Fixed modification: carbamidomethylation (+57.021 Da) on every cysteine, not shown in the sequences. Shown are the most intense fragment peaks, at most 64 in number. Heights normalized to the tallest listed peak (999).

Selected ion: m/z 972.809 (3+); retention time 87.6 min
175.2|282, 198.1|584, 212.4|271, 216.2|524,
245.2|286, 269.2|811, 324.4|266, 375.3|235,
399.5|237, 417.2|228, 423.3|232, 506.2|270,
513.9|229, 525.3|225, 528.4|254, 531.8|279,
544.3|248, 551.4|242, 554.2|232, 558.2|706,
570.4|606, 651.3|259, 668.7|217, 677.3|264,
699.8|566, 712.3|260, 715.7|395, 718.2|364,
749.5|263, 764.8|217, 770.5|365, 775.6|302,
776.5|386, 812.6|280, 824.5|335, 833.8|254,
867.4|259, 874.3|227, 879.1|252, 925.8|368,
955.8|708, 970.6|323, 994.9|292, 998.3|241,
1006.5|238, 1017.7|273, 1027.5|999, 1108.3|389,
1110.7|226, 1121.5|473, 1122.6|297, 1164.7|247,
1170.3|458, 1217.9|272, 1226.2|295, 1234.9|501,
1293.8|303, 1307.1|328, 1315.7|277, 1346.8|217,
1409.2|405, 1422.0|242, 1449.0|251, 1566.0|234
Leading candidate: GGTAYQTDAGFTGPHDSIIGSAIEGPLQR
Confidence in the match: 0.90
Lower-ranked matches: none close
Mods: none
Chemical formula: C126H194N36O44
Calculated mass: 2915.4050 Da
Matched intensity: 31%
Protein: Phosphatase/phosphodiesterase DR_1281 (DR_1281, Q9RUV0)
What each peak is: y1 175.2, b3-H2O 198.1, b3 216.2, b4-H2O 269.2, y15(3+) 531.8, y5 570.4, a7 651.3, y7 812.6, y17(2+) 874.3, y9 970.6, y19(2+) 998.3, b21(2+) or y20-H2O(2+) 1017.7, y10 1027.5, y22-H2O(2+) 1110.7, y23(2+) 1170.3, y25(2+) 1315.7

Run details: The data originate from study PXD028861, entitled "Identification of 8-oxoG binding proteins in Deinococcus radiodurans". This sample is of Deinococcus radiodurans R1 = ATCC 13939 = DSM 20539 origin. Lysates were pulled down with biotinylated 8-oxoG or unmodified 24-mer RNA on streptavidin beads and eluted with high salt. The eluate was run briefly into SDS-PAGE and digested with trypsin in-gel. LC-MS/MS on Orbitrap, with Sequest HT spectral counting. Sample details: strain: R1 (ATCC 13939); material: whole-cell lysate; genotype: wild type; treatment: 8-oxoG-modified RNA bait; medium: TGY; time: harvested at OD600 0.8; extract: RNA affinity pull-down eluate. Enzyme: trypsin. Fragmentation type: HCD. Fragment masses are of low resolution, good to about 0.5 m/z.